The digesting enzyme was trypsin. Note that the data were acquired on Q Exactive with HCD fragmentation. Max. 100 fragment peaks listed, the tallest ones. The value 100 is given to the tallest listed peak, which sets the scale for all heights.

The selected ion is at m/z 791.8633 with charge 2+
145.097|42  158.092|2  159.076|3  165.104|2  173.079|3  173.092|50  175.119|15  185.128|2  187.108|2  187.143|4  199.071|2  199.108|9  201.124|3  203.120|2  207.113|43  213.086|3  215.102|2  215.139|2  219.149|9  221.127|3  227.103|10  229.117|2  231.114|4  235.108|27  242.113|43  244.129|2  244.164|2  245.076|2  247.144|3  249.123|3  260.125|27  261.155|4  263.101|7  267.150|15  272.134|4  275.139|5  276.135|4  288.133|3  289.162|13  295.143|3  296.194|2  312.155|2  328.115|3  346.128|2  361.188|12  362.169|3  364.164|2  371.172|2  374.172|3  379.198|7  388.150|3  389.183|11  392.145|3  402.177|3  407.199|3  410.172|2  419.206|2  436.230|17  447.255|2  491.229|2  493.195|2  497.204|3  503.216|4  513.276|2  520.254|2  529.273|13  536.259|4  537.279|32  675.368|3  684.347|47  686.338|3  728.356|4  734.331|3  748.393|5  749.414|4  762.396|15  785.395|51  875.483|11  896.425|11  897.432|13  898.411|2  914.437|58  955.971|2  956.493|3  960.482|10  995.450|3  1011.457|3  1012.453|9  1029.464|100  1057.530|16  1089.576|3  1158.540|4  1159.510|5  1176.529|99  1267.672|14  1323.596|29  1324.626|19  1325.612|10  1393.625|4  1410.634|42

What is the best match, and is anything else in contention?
{"TASFFDETFTFNR": "99%"}

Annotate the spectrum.
145.10 → a2+
158.09 → y1-NH3+
159.08 → internal AS
173.09 → b2+
175.12 → y1+
207.11 → internal SF-CO
221.13 → internal TF-CO
231.11 → internal TF-H2O
235.11 → internal SF
242.11 → b3-H2O+
245.08 → internal DE
249.12 → internal TF
260.13 → b3+
263.10 → internal FD
267.15 → internal FF-CO
272.13 → y2-NH3+
289.16 → y2+
295.14 → internal FF
389.18 → b4-H2O+
392.15 → internal FDE
410.17 → internal FFD
419.21 → y3-NH3+
436.23 → y3+
493.20 → internal FDET
497.20 → internal SFFD
520.25 → y4-NH3+
537.28 → y4+
684.35 → y5+
785.40 → y6+
896.43 → y7-H2O+
914.44 → y7+
1011.46 → y8-H2O+
1029.46 → y8+
1159.51 → y9-NH3+
1176.53 → y9+
1323.60 → y10+
1410.63 → y11+

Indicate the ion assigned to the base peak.
Peak at m/z 1029.464, assigned y8+: the last 8 residues (DETFTFNR), charge 1+.

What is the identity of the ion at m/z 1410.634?
m/z 1410.634 = y11+; the last 11 residues (SFFDETFTFNR), charge 1+.